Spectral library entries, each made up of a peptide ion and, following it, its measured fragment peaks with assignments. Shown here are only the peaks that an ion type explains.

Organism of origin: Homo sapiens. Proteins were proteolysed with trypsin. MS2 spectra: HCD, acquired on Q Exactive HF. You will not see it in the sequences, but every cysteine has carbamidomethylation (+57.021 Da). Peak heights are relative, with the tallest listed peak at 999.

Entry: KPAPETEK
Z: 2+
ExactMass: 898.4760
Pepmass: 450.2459
mz_values: [129.103,130.087,147.113,208.145,209.128,226.155,258.144,276.156,279.182,280.166,297.193,302.153,310.141,328.151,359.192,377.204,386.197,395.193,441.239,441.734,457.193,506.247,523.287,585.287,603.299,606.324,624.334,656.327,674.336,753.378,771.388]
intensity_values: [587,165,251,33,84,133,67,49,83,33,60,39,73,83,33,185,132,51,38,164,125,48,44,130,903,33,29,51,327,154,999]
assignment: ["y1-H2O","y1-NH3","y1","b2-H2O","b2-NH3","b2","y2-H2O","y2","b3-H2O","b3-NH3","b3","y5++","PET-H2O internal","PET internal","y3-H2O","y3","y7++","PAPE internal","prec-H2O++","prec-NH3++","PETE internal","y4","b5","y5-H2O","y5","b6-H2O","b6","y6-H2O","y6","b7","y7"]
Est. probability: 99%

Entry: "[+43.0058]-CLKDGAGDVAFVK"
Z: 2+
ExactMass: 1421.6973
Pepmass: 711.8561
mz_values: [120.081,129.102,130.086,133.043,147.113,176.049,204.044,219.113,228.170,242.186,244.130,246.182,317.128,318.182,343.161,357.215,372.186,393.249,428.195,430.680,464.286,471.216,480.217,543.224,553.797,560.248,563.354,610.338,617.272,703.343,735.399,806.442,860.360,863.462,959.432,960.469,978.489,1012.451,1013.445,1030.463,1106.583,1219.669]
intensity_values: [531,999,257,159,443,298,829,50,54,168,42,357,183,82,41,35,63,275,35,59,212,37,78,79,196,97,267,71,32,69,138,82,263,392,66,88,744,38,49,130,305,79]
assignment: ["F immonium","y1-H2O","y1-NH3","C(cam) immonium","y1","a1","b1","AF internal","y2-H2O","LK internal","KD internal","y2","b2","VAF internal","AGDV internal","LKD internal","KDGA internal","y3","b3-NH3","b8++","y4","b9-H2O++","b9++","b4-NH3","y11++","b4","y5","y12++","b5","prec-NH3++","y7","y8","b8","y9","b9","y10-H2O","y10","b10-H2O","b10-NH3","b10","y11","y12"]
Est. probability: 90%